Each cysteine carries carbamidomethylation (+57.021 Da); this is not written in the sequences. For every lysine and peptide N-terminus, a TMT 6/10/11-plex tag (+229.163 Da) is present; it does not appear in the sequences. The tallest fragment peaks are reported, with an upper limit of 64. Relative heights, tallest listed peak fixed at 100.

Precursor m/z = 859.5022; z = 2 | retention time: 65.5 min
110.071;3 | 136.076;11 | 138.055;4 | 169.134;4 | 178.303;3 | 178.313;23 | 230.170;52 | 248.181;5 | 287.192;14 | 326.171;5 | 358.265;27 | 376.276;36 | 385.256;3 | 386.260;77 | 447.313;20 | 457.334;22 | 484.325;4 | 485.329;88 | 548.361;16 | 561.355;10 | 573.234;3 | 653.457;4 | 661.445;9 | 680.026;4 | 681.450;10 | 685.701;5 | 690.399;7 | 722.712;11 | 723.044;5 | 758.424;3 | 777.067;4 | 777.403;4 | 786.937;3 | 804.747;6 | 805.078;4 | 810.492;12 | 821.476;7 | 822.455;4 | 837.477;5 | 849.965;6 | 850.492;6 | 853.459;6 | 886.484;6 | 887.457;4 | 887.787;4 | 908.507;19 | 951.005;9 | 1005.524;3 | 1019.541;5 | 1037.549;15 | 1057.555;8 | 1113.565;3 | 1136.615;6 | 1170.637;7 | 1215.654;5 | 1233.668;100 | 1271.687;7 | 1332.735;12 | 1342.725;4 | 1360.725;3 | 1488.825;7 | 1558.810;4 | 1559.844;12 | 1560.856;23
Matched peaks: 230.170 whole tag | 287.192 b1 | 326.171 internal PVE | 358.265 a2 | 376.276 y1 | 386.260 b2 | 447.313 y2 | 457.334 a3 | 485.329 b3 | 548.361 y3 | 573.234 internal PVESC | 653.457 a5 | 661.445 y4 | 681.450 b5 | 810.492 b6 | 821.476 y5 | 850.492 prec-H2O++ | 908.507 y6 | 1019.541 y7-H2O | 1037.549 y7 | 1057.555 b8 | 1136.615 y8 | 1170.637 b9 | 1215.654 y9-H2O | 1233.668 y9 | 1271.687 b10 | 1332.735 y10 | 1342.725 b11
Candidates:
  GVVPVESCLTAK - firm
Theoretical neutral mass: 1716.9850 Da | Mass error: +2.8 ppm | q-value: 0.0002 | Protein: PH domain-containing protein (At5g05710, A0A654FYT3) | Neutral mass: 1716.990 Da

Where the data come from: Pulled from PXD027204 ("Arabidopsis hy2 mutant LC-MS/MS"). Biological source: Arabidopsis thaliana. Recorded for this sample: strain: Col-4; material: seedlings; genotype: wild type; medium: half-strength Murashige and Skoog, 1% sucrose, agar; fraction: 5. Proteins were subjected to digestion with trypsin. MS/MS on Orbitrap Fusion Lumos, fragmentation by HCD.